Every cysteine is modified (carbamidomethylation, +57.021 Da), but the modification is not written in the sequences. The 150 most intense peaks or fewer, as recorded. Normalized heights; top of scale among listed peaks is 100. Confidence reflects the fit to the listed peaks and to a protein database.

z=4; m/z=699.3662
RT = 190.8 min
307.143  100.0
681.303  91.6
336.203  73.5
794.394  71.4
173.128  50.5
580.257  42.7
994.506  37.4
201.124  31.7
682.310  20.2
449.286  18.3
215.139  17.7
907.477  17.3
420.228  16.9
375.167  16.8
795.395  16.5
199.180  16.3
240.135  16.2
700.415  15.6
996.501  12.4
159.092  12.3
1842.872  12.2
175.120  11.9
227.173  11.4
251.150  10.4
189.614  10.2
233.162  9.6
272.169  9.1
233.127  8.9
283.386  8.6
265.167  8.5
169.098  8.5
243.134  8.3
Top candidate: VVHLLNDQHM[+15.9949]GVVTAAVSLITCLCK
Confidence: 90%
Modified residues: oxidation on M10 | Monoisotopic mass: 2793.4340 Da | Intensity explained: 81% | Protein: AP-2 complex subunit alpha-1 (Ap2a1, P17426) | Location: 192-216 | Taxon: Mus musculus | Neutral mass: 2793.436 Da | Residues whose order the peaks leave open: V1-H3, L5-V17, C24-K25
Interpreted peaks: internal VT-CO = 173.128; internal LL-CO = 199.180; internal VT = 201.124; internal IT = 215.139; internal LL = 227.173; internal HL = 251.150; y2 = 307.143; b3 = 336.203; internal ITC = 375.167; y3 = 420.228; b4 = 449.286; y4 = 580.257; y5 = 681.303; y5 M+1 = 682.310; y6 = 794.394; y6 M+1 = 795.395; y7 = 907.477; y8 = 994.506

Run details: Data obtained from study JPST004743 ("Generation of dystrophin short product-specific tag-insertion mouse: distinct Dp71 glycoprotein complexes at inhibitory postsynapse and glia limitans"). The biological material was derived from Mus musculus. The digestion used trypsin. Acquired on Q Exactive with HCD.